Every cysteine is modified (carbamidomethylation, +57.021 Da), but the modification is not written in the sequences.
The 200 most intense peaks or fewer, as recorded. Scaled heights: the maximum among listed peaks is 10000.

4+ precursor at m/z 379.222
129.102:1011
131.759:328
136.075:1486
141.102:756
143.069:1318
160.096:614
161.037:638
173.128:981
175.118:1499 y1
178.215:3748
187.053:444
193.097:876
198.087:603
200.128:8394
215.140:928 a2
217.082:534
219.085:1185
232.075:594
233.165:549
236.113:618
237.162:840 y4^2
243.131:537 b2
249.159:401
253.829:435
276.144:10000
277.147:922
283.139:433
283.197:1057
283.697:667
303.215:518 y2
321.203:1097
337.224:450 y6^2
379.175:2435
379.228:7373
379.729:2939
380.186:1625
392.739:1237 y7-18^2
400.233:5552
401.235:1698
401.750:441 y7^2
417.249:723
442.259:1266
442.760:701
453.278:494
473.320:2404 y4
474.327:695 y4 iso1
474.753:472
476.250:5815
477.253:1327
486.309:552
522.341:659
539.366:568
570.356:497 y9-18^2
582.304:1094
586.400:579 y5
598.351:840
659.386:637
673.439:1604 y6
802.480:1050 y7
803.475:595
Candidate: IENK(gg)IESIGLKR [99%]
PTMs: a diglycine remnant of ubiquitin on K4
Intensity explained: 15%
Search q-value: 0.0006
Protein match: PRA1 family protein 2 (PRAF2, O60831)
Position in protein: 149-160
Taxon: Homo sapiens
Order not shown by the fragments: I1-E2, N3-I5, G9-L10

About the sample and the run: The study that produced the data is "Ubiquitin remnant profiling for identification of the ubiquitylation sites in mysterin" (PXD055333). organism=Homo sapiens. Experimental condition: strain: HEK293T; material: cells; genotype: mysterin ATPase mutant (K2426A/K2775A) overexpression; extract: K-ε-GG ubiquitin remnant peptide enrichment. The protease used was trypsin. Setup: Orbitrap Fusion Lumos, HCD.